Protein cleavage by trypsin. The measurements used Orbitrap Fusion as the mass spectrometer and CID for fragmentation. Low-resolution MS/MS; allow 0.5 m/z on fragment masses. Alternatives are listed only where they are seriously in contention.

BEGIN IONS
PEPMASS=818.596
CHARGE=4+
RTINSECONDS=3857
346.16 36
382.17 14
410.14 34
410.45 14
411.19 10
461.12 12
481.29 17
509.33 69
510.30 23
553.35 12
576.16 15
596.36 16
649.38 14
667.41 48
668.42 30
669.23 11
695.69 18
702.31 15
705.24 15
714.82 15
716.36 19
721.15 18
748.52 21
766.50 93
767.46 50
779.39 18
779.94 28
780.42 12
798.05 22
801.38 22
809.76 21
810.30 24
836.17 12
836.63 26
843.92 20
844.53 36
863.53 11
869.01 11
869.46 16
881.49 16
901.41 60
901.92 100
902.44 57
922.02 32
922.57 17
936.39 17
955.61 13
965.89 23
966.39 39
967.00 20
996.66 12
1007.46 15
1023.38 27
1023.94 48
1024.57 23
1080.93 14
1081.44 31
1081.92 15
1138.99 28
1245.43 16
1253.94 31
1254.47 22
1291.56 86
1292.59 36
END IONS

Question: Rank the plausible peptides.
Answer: GPVGVVSAVDDDDDEDEEDEEEEEPQKPAK - 99%

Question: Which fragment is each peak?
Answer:
ion	m/z
b5	410.14
a6	481.29
b6	509.33
b6 M+1	510.30
y5-H2O	553.35
b7	596.36
b8-H2O	649.38
b8	667.41
y6	668.42
y6 M+1	669.23
y12^2+	714.82
b9-H2O	748.52
b9	766.50
b9 M+1	767.46
y13^2+ or y7-H2O	779.39
y14^2+	843.92
b10-H2O	863.53
b10	881.49
y15^2+	901.41
y24^3+	922.02
b18^2+	922.57
y16^2+	966.39
b11	996.66
y17^2+	1023.38
y18^2+	1080.93
y21^2+	1253.94

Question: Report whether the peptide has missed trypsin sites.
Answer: None present.

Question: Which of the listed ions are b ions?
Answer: b5, b6, b7, b8, b9, b10, b11 and b18.

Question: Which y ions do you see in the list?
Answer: y6, y12, y14, y15, y16, y17, y18, y21 and y24.

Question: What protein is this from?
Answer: Uncharacterized protein (AB1Y20_017136, A0AB34IBT8), residues 688 to 717.